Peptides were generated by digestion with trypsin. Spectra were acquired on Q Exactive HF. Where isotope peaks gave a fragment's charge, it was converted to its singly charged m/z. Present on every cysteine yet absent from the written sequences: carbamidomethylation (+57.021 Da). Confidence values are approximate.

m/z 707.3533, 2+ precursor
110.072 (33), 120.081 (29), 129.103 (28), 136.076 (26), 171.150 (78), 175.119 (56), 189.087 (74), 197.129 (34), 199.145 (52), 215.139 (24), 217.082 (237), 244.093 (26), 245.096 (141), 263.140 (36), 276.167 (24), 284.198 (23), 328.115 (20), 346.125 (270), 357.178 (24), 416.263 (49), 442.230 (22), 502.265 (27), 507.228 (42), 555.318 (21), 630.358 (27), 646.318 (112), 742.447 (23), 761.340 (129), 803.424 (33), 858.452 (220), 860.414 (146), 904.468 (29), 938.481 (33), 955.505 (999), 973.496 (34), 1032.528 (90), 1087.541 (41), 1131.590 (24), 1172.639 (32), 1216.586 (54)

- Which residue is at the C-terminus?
  R, arginine.

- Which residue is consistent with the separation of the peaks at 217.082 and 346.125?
  A difference of 129.043 is observed; it matches glutamate (E), residue mass 129.043.

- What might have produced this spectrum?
  SEEIPPMVDQIR, near certain, 99%

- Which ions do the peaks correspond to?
  175.119 y1
189.087 a2
217.082 b2
244.093 int DQ
328.115 b3-H2O
346.125 b3
357.178 int DQI
416.263 y3
630.358 y5
858.452 y7
938.481 y8-NH3
955.505 y8

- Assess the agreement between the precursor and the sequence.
  The m/z calculates to 707.3558, so the error is -3.5 ppm.

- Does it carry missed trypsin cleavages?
  No missed sites.

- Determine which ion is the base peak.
  The annotation at m/z 955.505 is y8, which stands for the last 8 residues (PPMVDQIR), charge 1+.

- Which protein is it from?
  Gamma-aminobutyraldehyde dehydrogenase (prr2, A0ABY3Z2F9), residues 104 to 115.